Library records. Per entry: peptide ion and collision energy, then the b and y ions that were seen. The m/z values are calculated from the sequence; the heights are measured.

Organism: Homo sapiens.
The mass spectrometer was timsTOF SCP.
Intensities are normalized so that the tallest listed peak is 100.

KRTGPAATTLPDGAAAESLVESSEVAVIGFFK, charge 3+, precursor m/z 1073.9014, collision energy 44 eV
611.362,100 = b6
1170.588,89 = b24++
611.355,86 = y5
740.399,86 = b16++
704.881,84 = b15++
1390.227,81 = b29++
804.921,77 = b17++
906.475,72 = y17++
1255.640,69 = b26++
605.333,68 = b12++
1106.066,68 = b23++
442.751,65 = b9++
904.979,61 = b19++
1062.550,59 = b22++
498.271,58 = y4
781.461,58 = y7
682.399,56 = b7
1096.604,54 = y10
880.529,53 = y8
1019.034,47 = b21++
1183.636,47 = y11
441.250,43 = y3
710.424,43 = y6
954.513,42 = b20++
1220.122,39 = b25++
848.437,34 = b18++
783.447,30 = b8
1312.678,30 = y12
1009.572,29 = y9
806.435,27 = y15++
1479.791,26 = b16
1209.659,22 = b12

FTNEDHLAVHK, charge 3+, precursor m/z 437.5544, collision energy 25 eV
567.361,100 = y5
531.770,92 = y9++
363.166,85 = b3
582.294,85 = y10++
383.240,75 = y3
582.775,64 = b10++
284.172,62 = y2
819.447,62 = y7
454.277,58 = y4
704.420,29 = y6
474.749,8 = y8++

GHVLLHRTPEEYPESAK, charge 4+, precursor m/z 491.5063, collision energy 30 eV
266.142,100 = y5++
407.240,95 = b4
407.246,95 = b7++
531.277,93 = y5
635.339,90 = b11++
570.817,77 = b10++
294.156,73 = b3
520.324,70 = b5
305.182,68 = y3
457.770,65 = b8++
722.347,58 = y12++
716.870,53 = b12++
694.341,51 = y6
434.225,50 = y4
1140.627,41 = b10
657.383,33 = b6
835.431,25 = y14++
823.383,7 = y7

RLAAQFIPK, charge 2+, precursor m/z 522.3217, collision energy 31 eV
687.394,100 = b6
540.325,49 = b5
800.478,40 = b7
244.166,39 = y2
504.318,19 = y4
412.267,18 = b4
341.230,12 = b3
774.451,10 = y7
703.414,9 = y6
887.535,7 = y8

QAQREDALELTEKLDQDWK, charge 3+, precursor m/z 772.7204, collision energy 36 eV
333.192,100 = y2
521.252,97 = b9++
328.162,90 = b3
870.942,83 = b15++
992.485,79 = b17++
448.219,69 = y3
691.305,69 = y5
912.453,59 = b8
1061.526,58 = y8
728.332,52 = b6
804.389,52 = y6
1094.548,51 = y18++
932.484,42 = y7
756.886,40 = b13++
799.369,37 = b7
702.854,34 = y11++
576.278,34 = y4
1154.580,30 = b10
1041.496,24 = b9
613.305,16 = b5
1517.785,6 = y12

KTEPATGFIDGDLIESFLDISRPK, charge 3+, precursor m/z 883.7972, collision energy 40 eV
488.285,100 = y8++
596.322,93 = y10++
795.430,78 = y14++
530.769,74 = b10++
359.193,72 = b3
715.410,68 = y6
527.282,62 = b5
1011.531,59 = y18++
673.335,57 = b13++
400.267,55 = y3
729.877,55 = b14++
487.299,52 = y4
1232.579,51 = b12
685.352,49 = b7
1146.099,49 = y21++
1062.594,47 = y9
1191.637,46 = y10
600.383,44 = y5
832.420,44 = b8
1025.504,36 = b19++
975.562,32 = y8
828.494,22 = y7

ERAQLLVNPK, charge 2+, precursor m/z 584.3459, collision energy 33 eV
711.415,100 = b6
598.331,80 = b5
810.483,65 = b7
244.166,50 = y2
924.526,36 = b8

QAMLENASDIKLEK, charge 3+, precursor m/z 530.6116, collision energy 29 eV
832.477,100 = y7
573.804,97 = y10++
452.261,91 = y8++
630.346,81 = y11++
573.270,75 = b5
509.282,72 = y9++
517.334,61 = y4
315.713,58 = y5++
389.239,58 = y3
745.445,52 = y6
416.742,50 = y7++
731.385,50 = y13++
1259.684,48 = y11
758.350,44 = b7
1146.600,44 = y10
903.515,43 = y8
630.419,42 = y5
687.313,38 = b6
1017.557,27 = y9
444.228,25 = b4

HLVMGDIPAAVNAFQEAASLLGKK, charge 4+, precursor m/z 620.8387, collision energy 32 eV
596.340,100 = y11++
738.414,90 = y14++
538.281,88 = b5
458.777,86 = y9++
653.308,83 = b6
332.229,82 = y3
857.978,82 = y17++
522.806,81 = y10++
645.429,72 = y6
481.259,72 = b4
251.150,70 = b2
558.397,69 = y5
445.313,65 = y4
645.337,64 = b13++
350.219,63 = b3
787.504,62 = y8
275.208,55 = y2
766.392,54 = b7
716.466,49 = y7
916.546,38 = y9
773.933,37 = y15++
1044.605,31 = y10

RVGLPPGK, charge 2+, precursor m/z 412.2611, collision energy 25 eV
426.282,100 = b4
398.240,44 = y4
301.187,38 = y3
677.409,29 = b7
313.198,26 = b3
523.335,12 = b5

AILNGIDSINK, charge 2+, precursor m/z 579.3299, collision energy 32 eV
746.404,100 = y7
298.213,96 = b3
461.272,56 = y4
689.383,52 = y6
860.447,47 = y8
261.156,29 = y2
576.299,29 = y5
973.531,25 = y9

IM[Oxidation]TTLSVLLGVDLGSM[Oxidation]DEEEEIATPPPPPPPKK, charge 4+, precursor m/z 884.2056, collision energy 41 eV
1081.520,100 = y20++
380.739,88 = y7++
477.792,82 = y9++
528.316,79 = y10++
813.940,77 = y15++
1053.009,68 = y19++
576.306,64 = b5
878.462,61 = y16++
760.472,59 = y7
463.222,58 = b4
954.577,57 = y9
566.366,54 = y5
663.419,52 = y6
1138.062,52 = y21++
261.127,50 = b2
988.575,45 = b9
762.407,43 = b7
1126.662,41 = y11
1245.109,38 = y23++
857.524,28 = y8
1239.746,26 = y12
875.491,23 = b8
429.266,17 = y8++
1144.665,14 = b11
663.338,6 = b6

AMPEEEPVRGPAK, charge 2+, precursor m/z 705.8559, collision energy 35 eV
853.489,100 = y8
528.325,96 = y5
558.223,89 = b5
429.180,84 = b4
724.446,82 = y7
687.265,78 = b6
1208.627,73 = y11
982.532,66 = y9
372.224,58 = y4
1111.574,50 = y10